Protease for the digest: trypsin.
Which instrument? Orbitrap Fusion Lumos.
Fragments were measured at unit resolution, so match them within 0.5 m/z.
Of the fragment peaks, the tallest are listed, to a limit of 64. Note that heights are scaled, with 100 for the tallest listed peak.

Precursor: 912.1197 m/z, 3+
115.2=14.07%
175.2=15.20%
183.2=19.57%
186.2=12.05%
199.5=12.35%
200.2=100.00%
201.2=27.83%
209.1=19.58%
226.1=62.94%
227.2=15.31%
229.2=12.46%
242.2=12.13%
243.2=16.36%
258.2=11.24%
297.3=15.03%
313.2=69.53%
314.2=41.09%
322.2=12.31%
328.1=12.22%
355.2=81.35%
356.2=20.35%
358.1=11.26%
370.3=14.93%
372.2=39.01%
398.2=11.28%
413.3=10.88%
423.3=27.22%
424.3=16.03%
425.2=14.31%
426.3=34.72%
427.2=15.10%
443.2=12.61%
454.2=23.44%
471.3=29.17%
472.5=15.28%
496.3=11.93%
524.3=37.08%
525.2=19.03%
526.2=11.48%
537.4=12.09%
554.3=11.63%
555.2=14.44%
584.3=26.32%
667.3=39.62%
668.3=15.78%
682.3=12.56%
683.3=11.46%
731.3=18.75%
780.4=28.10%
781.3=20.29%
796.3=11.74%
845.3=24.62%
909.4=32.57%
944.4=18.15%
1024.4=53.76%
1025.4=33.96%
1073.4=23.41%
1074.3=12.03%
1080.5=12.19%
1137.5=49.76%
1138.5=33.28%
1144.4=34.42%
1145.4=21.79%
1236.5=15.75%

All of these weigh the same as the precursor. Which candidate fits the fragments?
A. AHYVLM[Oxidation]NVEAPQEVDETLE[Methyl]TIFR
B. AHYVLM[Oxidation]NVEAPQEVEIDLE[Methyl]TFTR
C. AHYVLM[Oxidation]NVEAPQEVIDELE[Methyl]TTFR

AHYVLM[Oxidation]NVEAPQEVIDELE[Methyl]TTFR, labeled C. Count the b and y ions that match: 19 for A, 21 for B and 24 for C.

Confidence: probable
Identified fragments: 175.2 y1, 209.1 b2, 322.2 y2, 372.2 b3, 423.3 y3 or b7^2, 443.2 a4, 471.3 b4, 524.3 y4, 537.4 b9^2, 584.3 b5, 667.3 y5, 668.3 y5+i, 731.3 b6, 780.4 y6, 796.3 y13^2, 845.3 b7, 909.4 y7, 944.4 b8, 1024.4 y8, 1025.4 y8+i, 1073.4 b9, 1074.3 b9+i, 1137.5 y9, 1138.5 y9+i, 1144.4 b10, 1145.4 b10+i, 1236.5 y10